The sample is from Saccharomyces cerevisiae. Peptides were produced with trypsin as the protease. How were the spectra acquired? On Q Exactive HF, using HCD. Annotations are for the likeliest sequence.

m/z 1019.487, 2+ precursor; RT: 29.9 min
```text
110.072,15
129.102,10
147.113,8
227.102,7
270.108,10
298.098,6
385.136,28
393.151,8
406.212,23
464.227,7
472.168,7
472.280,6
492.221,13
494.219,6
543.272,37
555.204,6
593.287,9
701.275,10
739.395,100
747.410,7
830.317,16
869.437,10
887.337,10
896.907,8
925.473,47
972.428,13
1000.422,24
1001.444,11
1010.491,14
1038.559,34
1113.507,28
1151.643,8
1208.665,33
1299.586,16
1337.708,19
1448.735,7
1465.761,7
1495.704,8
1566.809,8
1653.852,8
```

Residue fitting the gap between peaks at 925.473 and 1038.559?
The observed gap, 113.086, agrees with the residue mass of leucine or isoleucine (L/I), 113.084.

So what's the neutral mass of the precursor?
Mass (neutral) 2036.959 Da, computed as (m/z − 1.00728) × 2.

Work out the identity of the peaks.
147.113 is y1 +K; 406.212 is y3 +C[Carbamidomethyl]V; 543.272 is y4 +H; 739.395 is y6 +PV; 925.473 is y7 +W; 1038.559 is y8 +L; 1151.643 is y9 +I; 1208.665 is y10 +G; 1337.708 is y11 +E; 1465.761 is y12 +Q; 1566.809 is y13 +T; 1653.852 is y14 +S; 270.108 is b3 +PGD; 385.136 is b4 +D; 472.168 is b5 +S; 701.275 is b7 +TQ; 830.317 is b8 +E; 887.337 is b9 +G; 1000.422 is b10 +I; 1113.507 is b11 +L; 1299.586 is b12 +W; 1495.704 is b14 +PV; 896.907 is b16(2+) +HC[Carbamidomethyl]; 129.102 is y1-18; 1448.735 is y12-17; 555.204 is b6-18; 972.428 is a10; 1010.491 is p-18(2+); 298.098 is HC[Carbamidomethyl] internal; 494.219 is PVHC[Carbamidomethyl] internal; 593.287 is PVHC[Carbamidomethyl]V internal; 110.072 is immonium H

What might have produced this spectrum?
PGDDSTQEGILWPVHC[Carbamidomethyl]VK (0.99)

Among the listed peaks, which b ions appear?
b3, b4, b5, b7, b8, b9, b10, b11, b12, b14 and b16.

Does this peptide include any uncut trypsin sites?
No.

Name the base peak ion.
m/z 739.395 is due to y6, that is, the last 6 residues (PVHCVK), charge 1+.